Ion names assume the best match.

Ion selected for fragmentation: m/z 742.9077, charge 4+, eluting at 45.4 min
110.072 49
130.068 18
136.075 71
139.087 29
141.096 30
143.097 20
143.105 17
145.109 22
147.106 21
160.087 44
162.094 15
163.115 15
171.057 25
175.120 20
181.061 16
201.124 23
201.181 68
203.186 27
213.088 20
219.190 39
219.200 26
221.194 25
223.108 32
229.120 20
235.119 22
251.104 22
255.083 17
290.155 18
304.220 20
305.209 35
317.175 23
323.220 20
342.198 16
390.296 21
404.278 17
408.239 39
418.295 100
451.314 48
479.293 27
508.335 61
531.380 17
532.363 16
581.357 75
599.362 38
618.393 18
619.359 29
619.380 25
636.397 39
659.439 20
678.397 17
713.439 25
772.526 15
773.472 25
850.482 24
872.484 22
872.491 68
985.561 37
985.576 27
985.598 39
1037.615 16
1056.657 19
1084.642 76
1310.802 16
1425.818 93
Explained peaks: y1 +K[iTRAQ8plex] 451.31 | y2 +G 508.34 | y3 +Q 636.40 | y5 +DV 850.48 | b1 +[iTRAQ8plex]-I 418.30 | b2 +Y 581.36 | b3 +P 678.40 | b4 2+ +H 408.24 | b5 +G 872.49 | b6 +L 985.58 | b7 +V 1084.64 | b8 2+ +L 599.36 | b9 +L 1310.80 | b10 +D 1425.82 | y3-NH3 619.38 | a1 390.30 | internal PH 235.12 | internal LLD 342.20 | imm(H) 110.07 | imm(Y) 136.08 | tag ion 305.21
Putative peptide: [iTRAQ8plex]-IYPHGLVLLDLQSYDSDVQGK[iTRAQ8plex]
Match confidence: 99%
Runners-up: nothing close
Modified residues: an iTRAQ 8-plex tag on the N-terminus and an iTRAQ 8-plex tag on K21; Chemical formula: C121[13C]14H214N32[15N]2O40; Calculated monoisotopic mass: 2967.6167 Da; Precursor mass error: -5.0 ppm; Bonds covered: 14 of 20; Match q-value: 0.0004; Protein match: Spermine synthase (Sms, P97355); Location: 63-83; Species: Mus musculus; Measured neutral mass: 2967.602 Da; Stretches of unproven order: L11-S16, D17-V18

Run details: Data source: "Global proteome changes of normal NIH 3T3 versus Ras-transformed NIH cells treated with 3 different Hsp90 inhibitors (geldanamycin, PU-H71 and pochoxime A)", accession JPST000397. organism=Mus musculus. Recorded for this sample: material: cultured fibroblast cells; time: 24 h treatment; medium: DMEM with 10% fetal bovine serum; mixed in run: normal NIH-3T3 and Ras-transformed NIH-3T3 cells treated with vehicle (DMSO), geldanamycin, PU-H71 or pochoxime A. The peptides result from digestion with trypsin. Run on TripleTOF 5600.